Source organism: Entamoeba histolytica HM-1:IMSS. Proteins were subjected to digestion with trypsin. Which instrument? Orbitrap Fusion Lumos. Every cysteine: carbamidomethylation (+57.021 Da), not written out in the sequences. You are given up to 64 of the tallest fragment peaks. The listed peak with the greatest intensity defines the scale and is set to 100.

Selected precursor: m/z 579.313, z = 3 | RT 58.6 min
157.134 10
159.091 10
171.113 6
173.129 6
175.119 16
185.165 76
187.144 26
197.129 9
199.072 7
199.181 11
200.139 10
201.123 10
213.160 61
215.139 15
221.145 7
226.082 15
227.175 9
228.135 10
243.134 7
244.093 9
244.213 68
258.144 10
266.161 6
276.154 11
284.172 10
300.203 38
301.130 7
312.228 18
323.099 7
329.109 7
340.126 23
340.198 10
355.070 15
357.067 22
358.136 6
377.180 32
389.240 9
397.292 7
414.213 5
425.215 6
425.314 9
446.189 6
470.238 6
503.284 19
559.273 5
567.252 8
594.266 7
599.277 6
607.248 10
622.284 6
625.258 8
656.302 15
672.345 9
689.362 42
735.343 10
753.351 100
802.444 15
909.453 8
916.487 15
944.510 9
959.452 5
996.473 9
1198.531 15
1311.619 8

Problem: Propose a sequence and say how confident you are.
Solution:
#1 LVVILSDSGVPGEGEHK (prob. 0.99)

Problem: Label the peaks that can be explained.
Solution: 185.165 = a2+ | 213.160 = b2+ | 226.082 = internal GEG-H2O | 244.093 = internal GEG | 266.161 = y2-H2O+ | 284.172 = y2+ | 312.228 = b3+ | 377.180 = y7++ | 425.314 = b4+ | 470.238 = y4+ | 599.277 = y5+ | 607.248 = internal PGEGEH | 656.302 = y6+ | 735.343 = y7-H2O+ | 753.351 = y7+ | 909.453 = y9+ | 996.473 = y10+ | 1198.531 = y12+ | 1311.619 = y13+

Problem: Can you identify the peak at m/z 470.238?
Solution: What appears at m/z 470.238 is y4+, namely the last 4 residues (GEHK), charge 1+.